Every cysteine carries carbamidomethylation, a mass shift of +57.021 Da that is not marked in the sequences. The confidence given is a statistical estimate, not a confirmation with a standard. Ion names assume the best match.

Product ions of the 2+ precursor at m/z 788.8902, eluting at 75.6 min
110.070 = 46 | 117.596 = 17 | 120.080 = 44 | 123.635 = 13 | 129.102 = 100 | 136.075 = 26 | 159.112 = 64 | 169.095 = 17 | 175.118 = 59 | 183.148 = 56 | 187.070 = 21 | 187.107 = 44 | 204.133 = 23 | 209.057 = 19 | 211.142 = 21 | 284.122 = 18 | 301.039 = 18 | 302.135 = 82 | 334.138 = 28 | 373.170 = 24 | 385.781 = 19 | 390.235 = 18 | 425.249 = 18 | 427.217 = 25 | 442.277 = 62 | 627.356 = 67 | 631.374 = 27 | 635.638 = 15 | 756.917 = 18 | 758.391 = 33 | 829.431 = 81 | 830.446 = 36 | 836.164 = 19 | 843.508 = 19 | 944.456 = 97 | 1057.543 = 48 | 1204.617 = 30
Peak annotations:
  944.456 y9
  302.135 b3
  829.431 y8
  627.356 y6
  159.112 a2
  442.277 y4
  175.118 y1
  1057.543 y10
  120.080 imm. F
  187.107 b2
  758.391 y7
  1204.617 y11
  334.138 internal-DAF
  373.170 b4
  187.070 internal-DA
  284.122 b3-18
  425.249 y4-17
  169.095 b2-18
Sequence: SVDAFIDAMGQPAVR
How sure: 99%
Modifications: none; Calculated mass: 1575.7715 Da; Explained intensity: 61%; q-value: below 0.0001; Taxon: Nitrospira moscoviensis; Precursor neutral mass: 1575.766 Da

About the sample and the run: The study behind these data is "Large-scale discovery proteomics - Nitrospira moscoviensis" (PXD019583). Sample source (organism): Nitrospira moscoviensis. Sample conditions: run type: fraction series; strain: M-1; genome: NZ_CP011801.1; material: cells; medium: NOB mineral salts medium with nitrite; setting: membrane bioreactor, steady state; extract: soluble protein fraction, high pH reversed-phase fractionated; fraction: high pH fraction 8. For digestion, trypsin was used. Note that the instrument was Q Exactive.